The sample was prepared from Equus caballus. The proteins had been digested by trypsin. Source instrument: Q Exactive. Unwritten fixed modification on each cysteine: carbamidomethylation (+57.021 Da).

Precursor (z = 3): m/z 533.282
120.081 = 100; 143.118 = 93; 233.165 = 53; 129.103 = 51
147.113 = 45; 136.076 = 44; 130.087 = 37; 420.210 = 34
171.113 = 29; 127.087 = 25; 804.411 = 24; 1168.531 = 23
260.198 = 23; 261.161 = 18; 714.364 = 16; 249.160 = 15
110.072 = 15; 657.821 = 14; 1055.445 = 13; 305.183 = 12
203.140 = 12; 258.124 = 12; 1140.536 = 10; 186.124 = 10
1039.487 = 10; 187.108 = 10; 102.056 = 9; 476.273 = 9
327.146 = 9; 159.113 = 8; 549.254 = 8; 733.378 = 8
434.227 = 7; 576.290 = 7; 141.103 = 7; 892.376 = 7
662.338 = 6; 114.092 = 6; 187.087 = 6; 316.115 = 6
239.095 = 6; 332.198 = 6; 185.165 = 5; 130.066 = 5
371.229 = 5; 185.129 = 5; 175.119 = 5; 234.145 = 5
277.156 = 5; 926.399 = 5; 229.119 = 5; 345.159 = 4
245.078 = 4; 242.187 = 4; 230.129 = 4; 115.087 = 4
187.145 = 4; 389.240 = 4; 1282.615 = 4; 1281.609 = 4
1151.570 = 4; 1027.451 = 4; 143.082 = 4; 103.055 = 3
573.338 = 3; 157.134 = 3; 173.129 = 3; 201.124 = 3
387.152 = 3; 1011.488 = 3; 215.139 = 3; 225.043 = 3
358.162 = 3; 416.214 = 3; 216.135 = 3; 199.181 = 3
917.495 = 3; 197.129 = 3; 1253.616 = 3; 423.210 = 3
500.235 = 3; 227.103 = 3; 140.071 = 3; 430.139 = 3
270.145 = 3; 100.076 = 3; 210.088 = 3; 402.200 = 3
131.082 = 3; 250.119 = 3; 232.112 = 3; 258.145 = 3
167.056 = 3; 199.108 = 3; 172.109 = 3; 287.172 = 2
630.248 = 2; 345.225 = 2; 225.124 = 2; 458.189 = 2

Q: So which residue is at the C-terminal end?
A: That is lysine (K).

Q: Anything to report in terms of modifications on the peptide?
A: None.

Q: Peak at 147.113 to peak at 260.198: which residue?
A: The match is leucine or isoleucine (L/I): gap 113.085, residue mass 113.084.

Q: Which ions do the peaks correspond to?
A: 102.06 E immonium, 129.10 y1-H2O, 130.09 y1-NH3, 136.08 Y immonium, 143.12 a2, 147.11 y1, 171.11 b2, 242.19 y2-H2O, 260.20 y2, 371.23 y3-H2O, 389.24 y3, 576.29 y9++, 657.82 y10++, 714.36 y11++, 1151.57 y9

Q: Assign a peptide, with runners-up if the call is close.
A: AVLYNYREAEELK, near certain

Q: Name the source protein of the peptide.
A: Complement C3 (C3, A0A9L0RG95), residues 922 to 934.